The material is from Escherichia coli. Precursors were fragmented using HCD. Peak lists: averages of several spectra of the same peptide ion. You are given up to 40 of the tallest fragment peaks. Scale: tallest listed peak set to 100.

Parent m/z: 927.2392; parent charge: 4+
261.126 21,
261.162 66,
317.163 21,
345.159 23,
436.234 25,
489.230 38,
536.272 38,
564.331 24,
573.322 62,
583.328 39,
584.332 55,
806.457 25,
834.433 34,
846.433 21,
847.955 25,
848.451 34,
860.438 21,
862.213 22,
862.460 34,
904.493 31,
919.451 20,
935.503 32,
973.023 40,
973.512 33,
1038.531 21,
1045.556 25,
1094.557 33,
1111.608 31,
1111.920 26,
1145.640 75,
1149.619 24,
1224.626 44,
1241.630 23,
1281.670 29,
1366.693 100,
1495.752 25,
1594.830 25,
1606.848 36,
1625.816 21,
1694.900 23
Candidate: FILSN[Deamidated]GHASMLLYSLLHLTGYDLPLEELKNFR
Assignment confidence: 90%
Mods: deamidation on N5; Theoretical neutral mass: 3704.9276 Da; Explained intensity: 44%; Backbone bonds with an ion: 10 of 31; Organism: Escherichia coli; Stretches of unproven order: F1-I2, L3-L16, T19-D22, P24-L25, E27-L28, N30-R32
Ion assignments: {"y(9)": 1145.640, "b(2)": 261.162, "y(9)²⁺": 573.322, "b(22)²⁺": 1224.626, "y(16)²⁺": 973.023, "y(14)²⁺ iso1": 848.451, "y(30)⁴⁺ iso1": 862.460, "y(16)²⁺ iso1": 973.512, "y(7)": 935.503, "y(15)²⁺": 904.493, "y(3)": 436.234, "y(6)": 806.457, "y(14)²⁺": 847.955, "y(4)": 564.331, "y(14)": 1694.900, "y(30)⁴⁺": 862.213}